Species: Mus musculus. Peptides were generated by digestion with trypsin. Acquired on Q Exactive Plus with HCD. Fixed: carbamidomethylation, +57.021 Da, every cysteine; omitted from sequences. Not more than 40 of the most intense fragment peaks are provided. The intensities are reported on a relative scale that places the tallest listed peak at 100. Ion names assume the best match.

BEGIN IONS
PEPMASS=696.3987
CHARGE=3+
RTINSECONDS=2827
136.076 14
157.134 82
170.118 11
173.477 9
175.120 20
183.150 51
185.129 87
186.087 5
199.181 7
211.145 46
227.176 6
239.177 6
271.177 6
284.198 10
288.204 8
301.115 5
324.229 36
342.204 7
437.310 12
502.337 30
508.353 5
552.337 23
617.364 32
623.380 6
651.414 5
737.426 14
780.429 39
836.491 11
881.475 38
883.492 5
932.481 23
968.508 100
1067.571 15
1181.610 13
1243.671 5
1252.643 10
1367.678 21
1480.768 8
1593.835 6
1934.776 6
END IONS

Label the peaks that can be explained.
968.508,y7
185.129,b2
157.134,a2
183.150,PI-CO internal
211.145,PI internal
780.429,y5
881.475,y6
324.229,PIL internal
617.364,y4
502.337,y3
552.337,PILLD internal
1367.678,y11
175.120,y1
1067.571,y8
136.076,imm(Y)
1181.610,y9
437.310,PILL internal
1252.643,y10
284.198,b3
1480.768,y12
288.204,y2
199.181,IL-CO internal
342.204,LLD internal
227.176,IL internal
271.177,y2-NH3
1593.835,y13
623.380,PILLDA internal
186.087,AN internal
301.115,DAN internal

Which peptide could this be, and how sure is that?
AIVPILLDANVSTYDK(+86.04)IR [high, 90%]

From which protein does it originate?
Syntaxin-binding protein 1 (Stxbp1, O08599), residues 389 to 406.